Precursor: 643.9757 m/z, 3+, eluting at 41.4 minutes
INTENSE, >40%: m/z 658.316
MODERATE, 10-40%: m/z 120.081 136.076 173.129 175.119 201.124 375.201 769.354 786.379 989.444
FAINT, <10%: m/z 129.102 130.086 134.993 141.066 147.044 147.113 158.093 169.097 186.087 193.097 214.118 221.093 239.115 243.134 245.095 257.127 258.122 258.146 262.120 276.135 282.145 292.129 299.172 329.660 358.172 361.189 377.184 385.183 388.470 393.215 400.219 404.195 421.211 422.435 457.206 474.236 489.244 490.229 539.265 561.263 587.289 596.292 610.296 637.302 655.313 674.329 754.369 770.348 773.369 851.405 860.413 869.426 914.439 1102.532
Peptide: SLGYAYVNFQQPADAER with an M+1 precursor
Match confidence: very likely
Other possibilities: none found
Formula: C86H125N23O28; Theoretical neutral mass: 1927.9064 Da; Share of listed intensity explained: 79%; Cleavages seen: 12 of 16; Observed mass: 1928.905 Da (M+1 peak)
Fragment ions:
  120.081 immonium F
  136.076 immonium Y
  158.093 y1-NH3
  169.097 internal-PA
  173.129 a2
  175.119 y1
  193.097 internal-GY-CO
  201.124 b2
  214.118 internal-VN
  221.093 internal-GY
  257.127 internal-QQ
  258.146 b3
  262.120 internal-NF
  276.135 internal-FQ
  292.129 internal-GYA
  329.660 y6++
  358.172 y3-NH3
  361.189 internal-VNF
  375.201 y3
  377.184 internal-YVN
  385.183 y7-NH3++
  393.215 a4
  404.195 internal-FQQ
  421.211 b4
  474.236 b5-H2O
  489.244 internal-VNFQ
  490.229 y4
  561.263 y5
  637.302 b6-H2O
  655.313 b6
  658.316 y6
  754.369 b7
  769.354 y7-NH3
  786.379 y7
  851.405 b8-NH3
  914.439 y8

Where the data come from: Taxon: Homo sapiens. Peptides were produced with trypsin as the protease. Fragmentation mode: HCD.